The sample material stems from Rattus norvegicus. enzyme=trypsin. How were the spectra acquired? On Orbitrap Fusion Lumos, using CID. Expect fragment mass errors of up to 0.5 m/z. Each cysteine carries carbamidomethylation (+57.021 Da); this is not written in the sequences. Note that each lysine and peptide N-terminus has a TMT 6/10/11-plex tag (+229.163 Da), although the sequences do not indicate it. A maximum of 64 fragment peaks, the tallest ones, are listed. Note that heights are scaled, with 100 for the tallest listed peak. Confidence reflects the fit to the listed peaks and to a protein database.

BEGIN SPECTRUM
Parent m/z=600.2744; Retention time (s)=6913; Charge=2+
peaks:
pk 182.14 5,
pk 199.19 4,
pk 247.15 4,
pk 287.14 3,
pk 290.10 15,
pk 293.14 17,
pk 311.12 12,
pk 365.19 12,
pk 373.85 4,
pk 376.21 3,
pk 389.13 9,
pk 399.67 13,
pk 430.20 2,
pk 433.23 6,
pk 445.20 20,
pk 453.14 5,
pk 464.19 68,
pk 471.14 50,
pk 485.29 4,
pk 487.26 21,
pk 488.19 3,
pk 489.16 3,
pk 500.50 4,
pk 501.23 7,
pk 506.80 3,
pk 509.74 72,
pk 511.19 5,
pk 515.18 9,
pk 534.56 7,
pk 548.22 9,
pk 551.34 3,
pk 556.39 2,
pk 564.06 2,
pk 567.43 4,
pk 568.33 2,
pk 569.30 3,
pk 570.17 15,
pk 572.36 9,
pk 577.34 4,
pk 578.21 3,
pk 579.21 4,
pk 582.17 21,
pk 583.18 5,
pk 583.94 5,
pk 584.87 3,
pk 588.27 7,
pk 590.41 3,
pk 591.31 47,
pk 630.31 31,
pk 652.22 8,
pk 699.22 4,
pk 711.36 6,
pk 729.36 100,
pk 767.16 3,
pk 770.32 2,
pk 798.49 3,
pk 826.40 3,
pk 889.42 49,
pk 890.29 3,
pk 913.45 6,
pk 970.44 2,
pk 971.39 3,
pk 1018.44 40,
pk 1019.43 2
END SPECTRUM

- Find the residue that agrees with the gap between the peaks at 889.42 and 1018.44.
  The observed gap, 129.02, agrees with the residue mass of glutamate (E), 129.04.

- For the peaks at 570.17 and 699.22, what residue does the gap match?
  The peaks are 129.05 apart, matching glutamate (E) with residue mass 129.04.

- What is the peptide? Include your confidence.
  EAAEVCEY (confidence 0.99)

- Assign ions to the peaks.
  182.14  y1
311.12  y2
471.14  y3
570.17  y4
699.22  y5
770.32  y6
430.20  b2
501.23  b3
630.31  b4
729.36  b5
889.42  b6
1018.44  b7
293.14  y2-H2O
453.14  y3-H2O
711.36  b5-H2O
591.31  precursor-H2O++
890.29  b6 isotope
1019.43  b7 isotope

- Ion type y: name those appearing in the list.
  y1, y2, y3, y4, y5 and y6.

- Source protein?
  HEAT repeat containing 5B (Heatr5b, A0ABK0LGW6), residues 1105 to 1112.

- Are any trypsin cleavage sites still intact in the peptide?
  None present.